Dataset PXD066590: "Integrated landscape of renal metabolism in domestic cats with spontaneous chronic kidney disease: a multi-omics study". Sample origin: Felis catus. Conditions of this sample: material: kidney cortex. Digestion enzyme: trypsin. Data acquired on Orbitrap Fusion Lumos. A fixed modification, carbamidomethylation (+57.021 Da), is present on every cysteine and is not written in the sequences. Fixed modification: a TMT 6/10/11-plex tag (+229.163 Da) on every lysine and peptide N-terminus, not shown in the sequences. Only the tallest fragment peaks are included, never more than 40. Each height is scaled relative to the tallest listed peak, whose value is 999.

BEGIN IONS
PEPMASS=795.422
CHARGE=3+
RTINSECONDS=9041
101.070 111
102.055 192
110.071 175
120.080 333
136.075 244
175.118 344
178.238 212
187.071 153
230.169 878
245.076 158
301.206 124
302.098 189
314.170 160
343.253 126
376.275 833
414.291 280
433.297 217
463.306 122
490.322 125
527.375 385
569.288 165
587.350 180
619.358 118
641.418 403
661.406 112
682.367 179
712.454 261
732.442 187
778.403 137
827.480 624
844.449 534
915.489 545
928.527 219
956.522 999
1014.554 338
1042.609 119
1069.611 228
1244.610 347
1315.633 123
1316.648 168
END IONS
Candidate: ALINADELAN[Deamidated]DVAGAEALLDR 40%; or anything else 60%
Precursor neutral mass: 2383.244 Da
Labelled peaks:
b7	956.52
intact tag	230.17
b6	827.48
y9	915.49
y8	844.45
b4	641.42
b3	527.38
y12	1244.61
y1	175.12
y10	1014.55
b2	414.29
b5	712.45
b8	1069.61
a7	928.53
Imm-E	102.06
internal AN[Deamidated]D	302.10
y5	587.35
internal ELA	314.17
internal DE	245.08
internal AD	187.07
b1	301.21